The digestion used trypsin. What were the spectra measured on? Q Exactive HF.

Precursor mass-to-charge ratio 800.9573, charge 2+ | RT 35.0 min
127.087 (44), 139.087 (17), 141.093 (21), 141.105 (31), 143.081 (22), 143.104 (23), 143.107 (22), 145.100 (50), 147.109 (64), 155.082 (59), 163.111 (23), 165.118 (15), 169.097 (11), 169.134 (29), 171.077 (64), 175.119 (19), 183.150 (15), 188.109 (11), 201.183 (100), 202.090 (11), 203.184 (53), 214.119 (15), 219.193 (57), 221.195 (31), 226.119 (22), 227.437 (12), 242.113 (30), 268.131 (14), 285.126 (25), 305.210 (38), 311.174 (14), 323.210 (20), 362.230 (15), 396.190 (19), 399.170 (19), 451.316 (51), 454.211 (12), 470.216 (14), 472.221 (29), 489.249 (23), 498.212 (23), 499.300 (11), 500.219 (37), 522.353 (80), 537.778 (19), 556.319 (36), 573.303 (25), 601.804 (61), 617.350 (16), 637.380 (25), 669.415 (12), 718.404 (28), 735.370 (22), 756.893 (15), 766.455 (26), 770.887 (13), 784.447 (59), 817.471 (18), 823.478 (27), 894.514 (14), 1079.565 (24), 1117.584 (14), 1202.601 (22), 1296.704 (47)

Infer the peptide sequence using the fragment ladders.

The precursor ion at m/z 800.9573 carries charge 2+, so its neutral mass is 1599.900 Da.

y fragments, read from the C-terminus, starting with one water and one proton (19.018):
y1 451.316: +432.298 = K(+304.21)
y2 522.353: +71.037 = A
y3 637.380: +115.027 = D
y4 784.447: +147.067 = F
Final y -> MH+: 816.46 = an unread stretch

b ladder from the N-terminus, baseline proton = 1.007:
b ion 617.350: +616.343 = an unread stretch
b ion 718.404: +101.054 = T
b ion 817.471: +99.067 = V
b ion 1079.565: +262.094 = perhaps D + F, or M + M (order unknown)
What is left from the last b ion to MH+ less water: 503.33 = perhaps A + K(+304.21) (order unknown)

That gives [616.343 Da]TVFDAK[iTRAQ8plex]; these steps do not settle the rest.

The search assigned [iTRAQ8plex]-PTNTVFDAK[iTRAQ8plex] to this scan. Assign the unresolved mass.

[iTRAQ8plex]-PTN accounts for the 616.343 gap (calc. 616.349).
Calculated mass 1599.908 Da; observed 1599.900 Da.

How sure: 99%
Peak labels:
| m/z | ion |
|---|---|
| 522.353 | y2+ |
| 784.447 | y4+ |
| 451.316 | y1+ |
| 305.210 | intact tag |
| 718.404 | b4+ |
| 637.380 | y3+ |
| 1079.565 | b7+ |
| 817.471 | b5+ |
| 617.350 | b3+ |